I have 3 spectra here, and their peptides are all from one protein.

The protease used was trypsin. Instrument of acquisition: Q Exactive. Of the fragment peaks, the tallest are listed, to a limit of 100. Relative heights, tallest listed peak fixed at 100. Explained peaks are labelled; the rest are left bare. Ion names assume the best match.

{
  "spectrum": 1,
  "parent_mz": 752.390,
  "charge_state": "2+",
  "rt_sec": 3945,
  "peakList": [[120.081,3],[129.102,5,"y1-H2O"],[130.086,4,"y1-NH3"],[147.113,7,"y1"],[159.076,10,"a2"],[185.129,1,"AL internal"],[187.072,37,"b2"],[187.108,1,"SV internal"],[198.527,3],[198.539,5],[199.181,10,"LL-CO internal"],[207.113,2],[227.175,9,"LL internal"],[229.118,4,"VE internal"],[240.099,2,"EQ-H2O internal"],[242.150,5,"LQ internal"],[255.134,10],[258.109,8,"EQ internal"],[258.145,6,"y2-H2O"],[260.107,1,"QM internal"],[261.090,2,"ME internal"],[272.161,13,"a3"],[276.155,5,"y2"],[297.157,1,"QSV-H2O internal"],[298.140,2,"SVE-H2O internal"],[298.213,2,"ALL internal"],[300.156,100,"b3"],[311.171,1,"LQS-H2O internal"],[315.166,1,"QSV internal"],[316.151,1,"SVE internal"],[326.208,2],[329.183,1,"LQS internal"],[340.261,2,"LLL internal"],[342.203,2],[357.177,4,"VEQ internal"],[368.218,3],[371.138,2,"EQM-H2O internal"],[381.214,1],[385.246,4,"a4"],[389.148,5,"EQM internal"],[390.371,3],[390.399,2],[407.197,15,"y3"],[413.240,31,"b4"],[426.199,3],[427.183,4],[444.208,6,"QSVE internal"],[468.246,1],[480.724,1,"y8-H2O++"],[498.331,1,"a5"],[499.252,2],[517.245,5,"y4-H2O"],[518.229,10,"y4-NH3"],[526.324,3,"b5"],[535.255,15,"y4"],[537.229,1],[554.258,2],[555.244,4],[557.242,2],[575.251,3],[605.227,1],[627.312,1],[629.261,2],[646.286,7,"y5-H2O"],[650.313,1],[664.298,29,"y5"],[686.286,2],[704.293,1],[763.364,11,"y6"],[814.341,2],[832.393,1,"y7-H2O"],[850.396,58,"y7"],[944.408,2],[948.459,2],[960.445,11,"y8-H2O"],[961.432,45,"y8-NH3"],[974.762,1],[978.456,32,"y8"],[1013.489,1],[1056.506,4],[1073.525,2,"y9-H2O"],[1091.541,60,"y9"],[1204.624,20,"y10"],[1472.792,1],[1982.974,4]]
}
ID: DALLLQSVEQMEK (firm, 99%)

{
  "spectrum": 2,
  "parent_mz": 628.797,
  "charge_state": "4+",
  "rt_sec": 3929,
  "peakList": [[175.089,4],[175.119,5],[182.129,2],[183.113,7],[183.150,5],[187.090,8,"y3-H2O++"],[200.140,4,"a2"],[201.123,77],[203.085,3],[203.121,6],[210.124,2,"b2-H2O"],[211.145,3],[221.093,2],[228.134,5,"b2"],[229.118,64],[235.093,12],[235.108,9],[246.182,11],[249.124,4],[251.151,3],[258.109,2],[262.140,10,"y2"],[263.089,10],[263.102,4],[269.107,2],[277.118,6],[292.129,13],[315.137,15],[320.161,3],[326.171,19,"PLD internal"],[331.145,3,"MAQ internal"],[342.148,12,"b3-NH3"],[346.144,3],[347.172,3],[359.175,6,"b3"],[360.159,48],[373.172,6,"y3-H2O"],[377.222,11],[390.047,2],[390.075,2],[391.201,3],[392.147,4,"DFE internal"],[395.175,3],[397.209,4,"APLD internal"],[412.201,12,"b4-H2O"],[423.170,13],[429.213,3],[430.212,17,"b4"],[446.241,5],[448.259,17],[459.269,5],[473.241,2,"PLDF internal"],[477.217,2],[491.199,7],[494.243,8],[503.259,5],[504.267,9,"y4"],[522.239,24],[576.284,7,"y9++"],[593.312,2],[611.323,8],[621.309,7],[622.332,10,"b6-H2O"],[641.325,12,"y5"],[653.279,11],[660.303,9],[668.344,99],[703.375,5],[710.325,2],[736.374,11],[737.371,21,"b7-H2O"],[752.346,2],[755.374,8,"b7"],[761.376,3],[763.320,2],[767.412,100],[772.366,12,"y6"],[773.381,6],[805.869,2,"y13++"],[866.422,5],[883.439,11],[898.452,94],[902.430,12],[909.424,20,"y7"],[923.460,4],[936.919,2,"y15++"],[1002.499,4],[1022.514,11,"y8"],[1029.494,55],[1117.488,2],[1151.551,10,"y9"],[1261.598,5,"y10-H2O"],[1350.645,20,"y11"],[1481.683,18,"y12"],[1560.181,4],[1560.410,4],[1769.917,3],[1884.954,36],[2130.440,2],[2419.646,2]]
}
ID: QVMAPLDFEMAQELHMHLEDK (firm, 99%)
Looks chimeric with: DLMMVGYAMVK, charge 2, m/z 629.30; its peaks: 229.118 b2 | 246.182 y2 | 360.159 b3 | 377.222 y3 | 448.259 y4 | 491.199 b4 | 611.323 y5 | 668.344 y6 | 767.412 y7 | 898.452 y8 | 1029.494 y9

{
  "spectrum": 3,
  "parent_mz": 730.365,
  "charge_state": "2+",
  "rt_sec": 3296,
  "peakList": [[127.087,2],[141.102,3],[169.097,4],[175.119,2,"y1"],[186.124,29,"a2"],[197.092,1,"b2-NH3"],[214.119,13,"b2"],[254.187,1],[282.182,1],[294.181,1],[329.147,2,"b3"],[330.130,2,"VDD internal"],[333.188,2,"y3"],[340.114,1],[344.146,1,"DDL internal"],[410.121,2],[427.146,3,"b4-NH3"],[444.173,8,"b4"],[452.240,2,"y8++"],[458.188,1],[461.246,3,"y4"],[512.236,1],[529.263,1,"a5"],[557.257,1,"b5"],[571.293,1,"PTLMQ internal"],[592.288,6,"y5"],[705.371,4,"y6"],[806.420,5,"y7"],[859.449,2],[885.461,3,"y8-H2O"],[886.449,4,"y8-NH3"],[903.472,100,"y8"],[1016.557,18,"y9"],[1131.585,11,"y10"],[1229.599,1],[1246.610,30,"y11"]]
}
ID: NVDDLPTLMQSAR (firm, 99%)

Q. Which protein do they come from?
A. Pyridine nucleotide-disulfide oxidoreductase (FUT82_17000, A0A0B7GSM5, Treponema phagedenis).

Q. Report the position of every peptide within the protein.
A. DALLLQSVEQMEK (56-68), QVMAPLDFEMAQELHMHLEDK (184-204), NVDDLPTLMQSAR (748-760).

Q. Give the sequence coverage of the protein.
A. They cover 47 of 808 residues (6%).